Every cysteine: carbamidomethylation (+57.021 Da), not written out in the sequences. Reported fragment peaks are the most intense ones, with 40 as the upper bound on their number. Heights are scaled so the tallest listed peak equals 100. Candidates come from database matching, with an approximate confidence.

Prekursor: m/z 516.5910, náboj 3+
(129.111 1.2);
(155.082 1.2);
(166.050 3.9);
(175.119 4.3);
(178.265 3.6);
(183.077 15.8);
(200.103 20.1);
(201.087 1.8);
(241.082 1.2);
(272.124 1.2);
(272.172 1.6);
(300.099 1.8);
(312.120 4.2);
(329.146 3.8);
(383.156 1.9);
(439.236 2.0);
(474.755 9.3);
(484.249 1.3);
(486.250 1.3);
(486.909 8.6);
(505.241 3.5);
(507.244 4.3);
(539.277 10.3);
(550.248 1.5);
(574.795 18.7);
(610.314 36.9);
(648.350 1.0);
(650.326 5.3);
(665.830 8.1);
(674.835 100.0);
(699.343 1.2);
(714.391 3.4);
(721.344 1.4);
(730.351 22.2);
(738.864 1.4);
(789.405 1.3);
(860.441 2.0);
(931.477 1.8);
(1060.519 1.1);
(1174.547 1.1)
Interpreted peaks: y1 +R 175.12, y5 650.33, y7++ +AR 439.24, y8++ +A 474.76, y9++ +E 539.28, y10++ +A 574.80, y11++ +A 610.31, y12++ +E 674.84, y13++ +Q 738.86, b2 +AQ 200.10, b3 +E 329.15, y6-NH3 789.41, y7-NH3 860.44, y8-NH3 931.48, y9-NH3 1060.52, y12-H2O++ 665.83, y13-NH3++ 730.35, b2-NH3 183.08, b3-NH3 312.12, b4-NH3 383.16, internal EA 201.09, internal EAA 272.12
Best hit: AQEAAEAARPYSQR [firm]
Mods: none | Chemical formula: C64H102N22O23 | Theoretical neutral mass: 1546.7488 Da | Backbone bonds with an ion: 9 of 13 | Stretches of unproven order: A8-R9, P10-Q13

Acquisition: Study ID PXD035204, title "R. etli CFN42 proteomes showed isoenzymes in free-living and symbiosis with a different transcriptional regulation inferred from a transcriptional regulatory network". The specimen is from Rhizobium etli CFN 42. Recorded for this sample: strain: CFN42; material: free-living cells; setting: free-living culture; time: 6 h growth; medium: minimal medium with ammonium chloride and succinate. The proteins were cleaved with trypsin. Run on LTQ, fragmented with HCD.